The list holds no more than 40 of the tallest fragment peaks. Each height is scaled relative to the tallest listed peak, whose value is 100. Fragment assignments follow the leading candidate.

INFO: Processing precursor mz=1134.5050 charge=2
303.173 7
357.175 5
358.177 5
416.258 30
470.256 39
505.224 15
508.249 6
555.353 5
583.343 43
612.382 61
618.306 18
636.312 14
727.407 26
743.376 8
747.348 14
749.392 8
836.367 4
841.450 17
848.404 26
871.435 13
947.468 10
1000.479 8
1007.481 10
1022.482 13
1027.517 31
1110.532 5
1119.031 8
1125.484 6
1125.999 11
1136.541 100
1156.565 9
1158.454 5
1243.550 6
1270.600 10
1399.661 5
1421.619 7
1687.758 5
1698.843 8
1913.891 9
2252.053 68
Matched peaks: y4 (505.224), y5 +I (618.306), y6 +E (747.348), y7 +T (848.404), y8 +V (947.468), y9 +Y (1110.532), b5 (508.249), b7 +GA (636.312), b8 +L (749.392), b10 +EE (1007.481), b11 +C(triox) (1158.454), precursor-18^2 (1125.484), precursor-17^2 (1125.999), int. IDQ (357.175)
Candidate: VHSPSGALEEC(triox)YVTEIDQDK (90%)
Chemical formula: C94H146N24O39S; Mass error: +2.4 ppm; Cleavages seen: 10 of 19; Protein: Filamin-A (Flna, Q8BTM8); Position in protein: 2368-2387; Protein's organism: Mus musculus; Stretches of unproven order: V1-S5, G6-A7, D17-K20

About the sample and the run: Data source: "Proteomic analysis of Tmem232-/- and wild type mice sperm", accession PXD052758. Species sampled: Mus musculus. Sperm lysed in 8 M urea with protease inhibitors, sonicated, BCA-quantified, trypsin-digested, TMT-labelled; UPLC coupled to timsTOF Pro; MaxQuant search against UniProt mouse. Sample details: material: sperm from caudal epididymis; time: 8 weeks old; multiplexed genotypes: Tmem232 knockout and wild type. The protease used was trypsin. Measurements were performed with timsTOF Pro as the instrument. Note that fragments of known charge are reported as if singly charged.